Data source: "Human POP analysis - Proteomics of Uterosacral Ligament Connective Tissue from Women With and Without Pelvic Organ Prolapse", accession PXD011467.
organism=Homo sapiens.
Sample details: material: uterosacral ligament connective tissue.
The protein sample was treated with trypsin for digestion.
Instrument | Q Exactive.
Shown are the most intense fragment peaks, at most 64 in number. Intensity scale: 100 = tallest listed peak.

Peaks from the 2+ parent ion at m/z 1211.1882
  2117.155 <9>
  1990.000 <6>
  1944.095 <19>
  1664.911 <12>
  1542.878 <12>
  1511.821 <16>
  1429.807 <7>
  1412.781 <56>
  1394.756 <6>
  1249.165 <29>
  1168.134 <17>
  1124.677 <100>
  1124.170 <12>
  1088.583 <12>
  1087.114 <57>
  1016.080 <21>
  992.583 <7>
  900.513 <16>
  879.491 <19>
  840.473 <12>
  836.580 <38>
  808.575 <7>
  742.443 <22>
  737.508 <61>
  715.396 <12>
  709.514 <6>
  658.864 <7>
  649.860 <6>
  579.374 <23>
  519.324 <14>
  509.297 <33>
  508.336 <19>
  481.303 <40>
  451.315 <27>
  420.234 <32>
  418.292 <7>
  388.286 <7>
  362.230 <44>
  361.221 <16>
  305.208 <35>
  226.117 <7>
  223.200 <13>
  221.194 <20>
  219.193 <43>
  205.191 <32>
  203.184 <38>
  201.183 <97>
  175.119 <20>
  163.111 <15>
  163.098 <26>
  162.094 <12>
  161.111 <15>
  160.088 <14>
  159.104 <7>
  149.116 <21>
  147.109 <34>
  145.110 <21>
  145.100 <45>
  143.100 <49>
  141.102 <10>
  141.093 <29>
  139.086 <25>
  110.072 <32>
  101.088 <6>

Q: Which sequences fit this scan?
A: [+304.2054]-DK[+304.2054]TEFSIIHYAGK[+304.2054]
Match confidence: 99%

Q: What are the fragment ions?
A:
mz,ion
110.07,H immonium
305.21,tag ion
420.23,b1
451.32,y1
508.34,y2
579.37,y3
649.86,b6-18(2+)
658.86,b6(2+)
715.40,b7(2+)
742.44,y4
840.47,b9(2+)
879.49,y5
992.58,y6
1412.78,b7-17
1429.81,b7
1542.88,b8

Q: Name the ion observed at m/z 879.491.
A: m/z 879.491 is labelled y5, which refers to the last 5 residues (HYAGK), charge 1+.

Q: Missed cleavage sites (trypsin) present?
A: 1 left uncut: after K2.

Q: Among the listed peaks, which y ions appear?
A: y1, y2, y3, y4, y5 and y6.

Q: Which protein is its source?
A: Myosin-11 (MYH11, P35749), residues 571 to 583.